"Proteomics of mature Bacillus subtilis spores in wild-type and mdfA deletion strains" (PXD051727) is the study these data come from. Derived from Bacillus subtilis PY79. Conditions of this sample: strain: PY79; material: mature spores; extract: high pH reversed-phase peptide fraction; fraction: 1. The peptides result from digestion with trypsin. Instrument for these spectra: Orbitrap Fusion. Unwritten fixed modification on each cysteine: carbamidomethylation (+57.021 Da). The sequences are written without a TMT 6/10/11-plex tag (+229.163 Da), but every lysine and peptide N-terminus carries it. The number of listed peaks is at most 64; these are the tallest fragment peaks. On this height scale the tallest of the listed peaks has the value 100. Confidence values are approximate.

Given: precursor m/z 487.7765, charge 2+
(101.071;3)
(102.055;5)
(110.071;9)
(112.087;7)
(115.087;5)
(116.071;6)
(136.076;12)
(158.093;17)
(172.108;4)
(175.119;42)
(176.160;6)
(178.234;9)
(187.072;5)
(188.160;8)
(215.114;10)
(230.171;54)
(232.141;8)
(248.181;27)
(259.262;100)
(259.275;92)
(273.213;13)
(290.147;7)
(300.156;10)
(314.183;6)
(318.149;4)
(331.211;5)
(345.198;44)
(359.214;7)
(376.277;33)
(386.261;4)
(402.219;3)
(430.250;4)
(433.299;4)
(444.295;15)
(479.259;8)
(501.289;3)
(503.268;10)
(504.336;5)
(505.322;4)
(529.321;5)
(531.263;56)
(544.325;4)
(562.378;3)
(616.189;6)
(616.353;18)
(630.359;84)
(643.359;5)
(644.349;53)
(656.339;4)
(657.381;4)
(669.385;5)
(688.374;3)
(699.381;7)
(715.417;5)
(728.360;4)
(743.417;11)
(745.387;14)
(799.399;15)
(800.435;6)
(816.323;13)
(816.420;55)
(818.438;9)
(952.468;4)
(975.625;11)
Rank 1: N(+0.98)GEIVGR
P(correct): 0.99
Alternative assignments: -
Modifications: deamidation on N1
Formula: C38[13C]4H72N11[15N]O14
Protein match: Glutathione peroxidase homolog BsaA (bsaA, P52035)
Taxon: Bacillus subtilis
Observed mass: 973.538 Da
Stretches of unproven order: none
Fragment matches: y_1 (175.119); y_2 (232.141); y_3 (331.211); y_4 (444.295); y_6 (630.359); b_1 (345.198); b_2 (402.219); b_3 (531.263); b_4 (644.349); b_5 (743.417); b_6 (800.435); y_1-NH3 (158.093); y_2-NH3 (215.114); y_3-NH3 (314.183); a_3 (503.268); a_4 (616.353); a_5 (715.417); int GEI (300.156); immonium E (102.055); immonium R-NH3 (112.087); cleaved tag (230.171)